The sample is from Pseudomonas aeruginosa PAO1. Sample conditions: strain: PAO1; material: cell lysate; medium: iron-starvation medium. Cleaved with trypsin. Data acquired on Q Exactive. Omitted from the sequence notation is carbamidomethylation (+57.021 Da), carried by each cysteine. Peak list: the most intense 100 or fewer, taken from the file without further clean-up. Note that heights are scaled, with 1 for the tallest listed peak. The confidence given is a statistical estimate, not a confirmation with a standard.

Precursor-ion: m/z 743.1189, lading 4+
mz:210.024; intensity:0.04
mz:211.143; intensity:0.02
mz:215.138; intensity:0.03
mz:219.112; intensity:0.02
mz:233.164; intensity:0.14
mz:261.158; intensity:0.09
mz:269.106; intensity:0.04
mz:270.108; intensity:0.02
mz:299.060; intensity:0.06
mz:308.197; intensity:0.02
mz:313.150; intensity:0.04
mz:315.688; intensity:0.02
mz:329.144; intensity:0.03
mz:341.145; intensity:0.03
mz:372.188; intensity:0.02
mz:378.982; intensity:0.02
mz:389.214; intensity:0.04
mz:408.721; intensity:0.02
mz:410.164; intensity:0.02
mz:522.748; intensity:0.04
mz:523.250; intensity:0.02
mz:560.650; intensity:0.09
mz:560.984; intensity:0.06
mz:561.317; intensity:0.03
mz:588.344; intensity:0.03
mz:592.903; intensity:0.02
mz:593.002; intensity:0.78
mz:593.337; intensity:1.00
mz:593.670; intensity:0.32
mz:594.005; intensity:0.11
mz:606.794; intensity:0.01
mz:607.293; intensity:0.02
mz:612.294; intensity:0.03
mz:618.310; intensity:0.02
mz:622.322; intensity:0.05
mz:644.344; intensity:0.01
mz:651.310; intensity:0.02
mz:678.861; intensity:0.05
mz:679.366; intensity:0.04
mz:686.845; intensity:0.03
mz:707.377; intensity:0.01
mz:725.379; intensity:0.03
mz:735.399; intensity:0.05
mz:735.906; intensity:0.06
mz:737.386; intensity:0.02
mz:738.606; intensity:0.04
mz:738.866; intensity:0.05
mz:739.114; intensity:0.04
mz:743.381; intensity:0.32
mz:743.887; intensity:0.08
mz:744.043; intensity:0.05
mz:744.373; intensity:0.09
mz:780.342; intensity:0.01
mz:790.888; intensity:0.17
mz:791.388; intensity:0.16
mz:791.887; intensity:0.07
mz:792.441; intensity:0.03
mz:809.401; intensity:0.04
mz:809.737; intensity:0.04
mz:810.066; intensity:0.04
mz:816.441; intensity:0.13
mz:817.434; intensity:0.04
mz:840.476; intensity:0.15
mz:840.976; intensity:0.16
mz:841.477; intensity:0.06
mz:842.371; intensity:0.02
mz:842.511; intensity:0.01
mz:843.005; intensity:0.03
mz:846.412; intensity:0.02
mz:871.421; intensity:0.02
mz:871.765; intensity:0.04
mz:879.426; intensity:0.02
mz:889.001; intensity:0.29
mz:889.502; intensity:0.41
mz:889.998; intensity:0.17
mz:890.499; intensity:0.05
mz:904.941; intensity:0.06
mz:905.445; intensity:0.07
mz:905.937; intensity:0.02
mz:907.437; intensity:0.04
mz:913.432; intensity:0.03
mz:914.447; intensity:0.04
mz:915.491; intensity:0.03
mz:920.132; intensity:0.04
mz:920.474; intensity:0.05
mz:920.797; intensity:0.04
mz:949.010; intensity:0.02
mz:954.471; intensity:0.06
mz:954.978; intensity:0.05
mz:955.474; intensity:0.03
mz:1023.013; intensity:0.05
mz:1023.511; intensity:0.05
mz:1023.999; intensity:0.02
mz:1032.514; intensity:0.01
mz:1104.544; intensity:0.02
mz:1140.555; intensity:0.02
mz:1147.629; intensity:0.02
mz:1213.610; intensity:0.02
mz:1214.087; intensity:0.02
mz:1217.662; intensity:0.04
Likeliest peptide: QTGASVFAYHVLDPERYGVVEFDQGGK
Certainty: 0.90
PTMs: none
Theoretical neutral mass: 2968.4355 Da
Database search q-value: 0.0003
Protein: Glucose-1-phosphate thymidylyltransferase (rmlA, Q9HU22)
Location: 129-155
Stretches of unproven order: Q1-A4, S5-V6, F7-A8, L12-D13, P14-V19, F22-D23, G25-K27
Marked peaks: 261.158 [y(3)], 341.145 [b(4)-NH3], 372.188 [y(4)-NH3], 389.214 [y(4)], 522.748 [b(10)-H2O^2+], 523.250 [b(10)-H2O^2+ iso1], 651.310 [y(6)], 738.606 [precursor-H2O^4+], 738.866 [precursor-NH3^4+], 739.114 [precursor-NH3^4+ iso1], 780.342 [y(7)], 790.888 [y(14)^2+], 791.388 [y(14)^2+ iso1], 791.887 [y(14)^2+ iso2], 809.401 [y(21)^3+], 809.737 [y(21)^3+ iso1], 810.066 [y(21)^3+ iso2], 871.421 [y(23)^3+], 879.426 [y(8)], 904.941 [y(16)^2+], 905.445 [y(16)^2+ iso1], 907.437 [b(9)-H2O], 954.471 [y(17)^2+], 954.978 [y(17)^2+ iso1], 955.474 [y(17)^2+ iso2], 1023.013 [y(18)^2+], 1023.511 [y(18)^2+ iso1], 1104.544 [y(19)^2+], 1213.610 [y(21)^2+]